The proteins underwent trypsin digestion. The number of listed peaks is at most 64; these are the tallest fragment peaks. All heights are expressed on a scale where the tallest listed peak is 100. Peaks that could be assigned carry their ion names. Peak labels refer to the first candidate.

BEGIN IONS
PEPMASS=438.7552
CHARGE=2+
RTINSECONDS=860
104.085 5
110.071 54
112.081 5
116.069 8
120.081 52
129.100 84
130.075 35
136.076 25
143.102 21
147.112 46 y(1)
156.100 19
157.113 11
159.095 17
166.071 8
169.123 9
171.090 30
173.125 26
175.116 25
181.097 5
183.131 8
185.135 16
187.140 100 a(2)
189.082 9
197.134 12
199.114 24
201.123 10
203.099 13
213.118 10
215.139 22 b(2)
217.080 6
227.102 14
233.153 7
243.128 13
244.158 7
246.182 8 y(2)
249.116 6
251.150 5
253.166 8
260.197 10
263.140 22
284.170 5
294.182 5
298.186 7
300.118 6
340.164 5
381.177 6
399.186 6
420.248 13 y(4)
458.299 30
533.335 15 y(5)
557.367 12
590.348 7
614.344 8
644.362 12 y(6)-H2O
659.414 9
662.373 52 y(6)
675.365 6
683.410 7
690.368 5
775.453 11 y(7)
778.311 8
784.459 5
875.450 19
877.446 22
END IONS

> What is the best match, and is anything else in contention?
TLELSSVK, very strong

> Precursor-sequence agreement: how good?
Computed m/z 438.7555, giving -0.6 ppm error.